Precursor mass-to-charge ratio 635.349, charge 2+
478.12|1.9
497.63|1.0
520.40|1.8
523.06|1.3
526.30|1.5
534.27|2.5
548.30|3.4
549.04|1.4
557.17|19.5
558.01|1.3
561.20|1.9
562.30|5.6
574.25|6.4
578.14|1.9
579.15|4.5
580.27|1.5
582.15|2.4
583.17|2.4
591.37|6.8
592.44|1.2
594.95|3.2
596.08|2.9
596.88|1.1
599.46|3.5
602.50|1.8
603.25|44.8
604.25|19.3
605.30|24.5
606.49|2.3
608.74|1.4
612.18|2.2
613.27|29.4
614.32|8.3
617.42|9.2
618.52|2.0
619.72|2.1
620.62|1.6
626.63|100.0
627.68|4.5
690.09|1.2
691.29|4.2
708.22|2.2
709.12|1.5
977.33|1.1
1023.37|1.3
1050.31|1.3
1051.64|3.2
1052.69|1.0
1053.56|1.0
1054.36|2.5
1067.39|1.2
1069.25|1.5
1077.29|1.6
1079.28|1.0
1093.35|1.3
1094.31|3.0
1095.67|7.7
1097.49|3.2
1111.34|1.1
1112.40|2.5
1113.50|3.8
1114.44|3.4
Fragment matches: 579.15 [y5], 708.22 [y6], 562.30 [b2], 1095.67 [b7], 534.27 [a2], 626.63 [precursor-H2O²⁺], 580.27 [y5 isotope]
Best candidate: [TMTpro]-TRETMATR
Chance of being right: 0.98
Competing matches: none in contention
PTMs: a TMTpro tag on the N-terminus
Molecular formula: C45[13C]7H93N15[15N]2O17S
Calculated monoisotopic mass: 1268.6832 Da
Share of listed intensity explained: 32%
Protein match: Titin (TTN, Q8WZ42)
Position in protein: 675-682
Order not shown by the fragments: T1-R2, T4-T7

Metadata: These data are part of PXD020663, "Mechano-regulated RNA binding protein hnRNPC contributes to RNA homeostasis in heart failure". The specimen is from Homo sapiens. Digestion: trypsin. The instrument was Orbitrap Fusion Lumos, and the fragmentation method was CID. Low-resolution MS/MS; allow 0.5 m/z on fragment masses.